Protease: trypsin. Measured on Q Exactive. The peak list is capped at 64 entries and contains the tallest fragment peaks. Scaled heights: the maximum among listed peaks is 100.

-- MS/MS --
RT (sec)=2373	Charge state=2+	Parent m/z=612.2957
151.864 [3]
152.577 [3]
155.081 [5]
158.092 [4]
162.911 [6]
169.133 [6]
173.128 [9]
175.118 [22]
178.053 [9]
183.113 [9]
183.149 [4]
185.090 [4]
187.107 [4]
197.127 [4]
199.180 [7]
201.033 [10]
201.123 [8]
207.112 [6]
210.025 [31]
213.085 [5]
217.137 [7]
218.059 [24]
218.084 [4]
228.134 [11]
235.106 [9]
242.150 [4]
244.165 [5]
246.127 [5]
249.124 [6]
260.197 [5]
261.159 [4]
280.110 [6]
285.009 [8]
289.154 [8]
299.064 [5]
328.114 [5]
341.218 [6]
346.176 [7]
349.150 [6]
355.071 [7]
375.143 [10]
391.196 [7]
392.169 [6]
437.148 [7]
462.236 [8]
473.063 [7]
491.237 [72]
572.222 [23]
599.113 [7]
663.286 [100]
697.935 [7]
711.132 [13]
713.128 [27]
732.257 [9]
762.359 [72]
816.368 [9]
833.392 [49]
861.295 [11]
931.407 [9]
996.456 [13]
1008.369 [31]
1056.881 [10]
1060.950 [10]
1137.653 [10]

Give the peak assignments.
| m/z | ion |
|---|---|
| 158.092 | y(1)-NH3 |
| 175.118 | y(1) |
| 207.112 | internal YA-CO |
| 218.059 | internal C[Carbamidomethyl]G |
| 228.134 | b(3) |
| 235.106 | internal YA |
| 375.143 | y(3)-NH3 |
| 391.196 | b(4) |
| 392.169 | y(3) |
| 462.236 | b(5) |
| 491.237 | y(4) |
| 663.286 | y(6) |
| 762.359 | y(7) |
| 816.368 | y(8)-NH3 |
| 833.392 | y(8) |
| 996.456 | y(9) |

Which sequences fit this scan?
AGVYAVGDVC[Carbamidomethyl]GR (99%)